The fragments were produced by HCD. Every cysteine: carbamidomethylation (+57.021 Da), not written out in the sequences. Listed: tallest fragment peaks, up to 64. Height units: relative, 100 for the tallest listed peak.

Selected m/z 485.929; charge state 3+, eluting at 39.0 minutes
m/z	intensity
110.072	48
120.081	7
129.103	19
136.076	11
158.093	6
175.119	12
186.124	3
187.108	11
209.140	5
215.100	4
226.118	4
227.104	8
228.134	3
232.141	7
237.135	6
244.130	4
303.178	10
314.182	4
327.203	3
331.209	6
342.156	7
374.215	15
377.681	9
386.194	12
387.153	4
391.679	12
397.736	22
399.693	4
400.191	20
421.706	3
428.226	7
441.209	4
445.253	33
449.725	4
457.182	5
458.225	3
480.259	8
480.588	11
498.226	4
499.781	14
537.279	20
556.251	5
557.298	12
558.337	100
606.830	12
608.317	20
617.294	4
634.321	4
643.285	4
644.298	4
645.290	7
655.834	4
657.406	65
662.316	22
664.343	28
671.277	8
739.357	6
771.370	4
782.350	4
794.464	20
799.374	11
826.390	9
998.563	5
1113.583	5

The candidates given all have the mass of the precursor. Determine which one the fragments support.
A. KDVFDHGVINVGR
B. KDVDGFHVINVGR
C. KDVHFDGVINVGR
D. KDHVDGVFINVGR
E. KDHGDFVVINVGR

Candidate B.

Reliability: 0.99
Fragment annotation: 175.119 y1; 232.141 y2; 331.209 y3; 445.253 y4; 558.337 y5; 657.406 y6; 794.464 y7; 397.736 y7++; 998.563 y9; 499.781 y9++; 1113.583 y10; 557.298 y10++; 606.830 y11++; 664.343 y12++; 244.130 b2; 458.225 b4; 662.316 b6; 799.374 b7; 400.191 b7++; 449.725 b8++; 158.093 y1-NH3; 314.182 y3-NH3; 428.226 y4-NH3; 655.834 y12-NH3++; 226.118 b2-H2O; 227.104 b2-NH3; 645.290 b6-NH3; 782.350 b7-NH3; 391.679 b7-NH3++; 441.209 b8-NH3++; 634.321 a6; 209.140 internal-HV-CO; 228.134 internal-IN; 237.135 internal-HV; 327.203 internal-VIN; 342.156 internal-GFH; 387.153 internal-DVDG; 457.182 internal-DGFH; 110.072 imm(H); 120.081 imm(F)
Apparently also in the isolation window: AGAGSATLSMAYAGAR (3+), giving 303.178 y3; 374.215 y4; 537.279 y5; 608.317 y6; 739.357 y7; 826.390 y8